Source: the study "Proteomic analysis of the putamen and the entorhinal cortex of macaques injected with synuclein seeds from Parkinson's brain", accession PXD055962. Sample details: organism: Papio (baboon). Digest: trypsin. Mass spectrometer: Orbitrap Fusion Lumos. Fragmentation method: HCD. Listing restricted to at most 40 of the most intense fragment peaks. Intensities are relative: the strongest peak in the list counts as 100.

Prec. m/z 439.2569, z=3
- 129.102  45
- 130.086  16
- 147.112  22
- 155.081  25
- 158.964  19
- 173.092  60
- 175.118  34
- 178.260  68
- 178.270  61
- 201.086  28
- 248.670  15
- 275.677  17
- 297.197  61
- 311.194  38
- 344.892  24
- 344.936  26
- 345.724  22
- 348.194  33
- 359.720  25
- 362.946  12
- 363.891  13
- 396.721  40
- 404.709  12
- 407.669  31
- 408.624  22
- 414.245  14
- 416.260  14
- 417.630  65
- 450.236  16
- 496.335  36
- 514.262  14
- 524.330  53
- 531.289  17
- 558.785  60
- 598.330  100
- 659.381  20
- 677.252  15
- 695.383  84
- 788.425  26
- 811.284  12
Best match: RKPAAPPPSPAAR - 90%
Modified residues: none; Elemental formula: C58H98N20O15; Explained intensity: 37%; Bond coverage: 5 of 12; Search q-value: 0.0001; Protein: Centrosomal protein 170B (CEP170B, A0A096NK34); Position in protein: 1080-1092; Observed mass: 1314.749 Da
Peaks accounted for: 175.118 y1+; 414.245 y4+; 598.330 y6+; 695.383 y7+; 348.194 y7++; 396.721 y8++; 524.330 b5+; 311.194 b6++; 359.720 b7++; 496.335 a5+; 450.236 internal-PPSPA; 531.289 internal-PAAPPP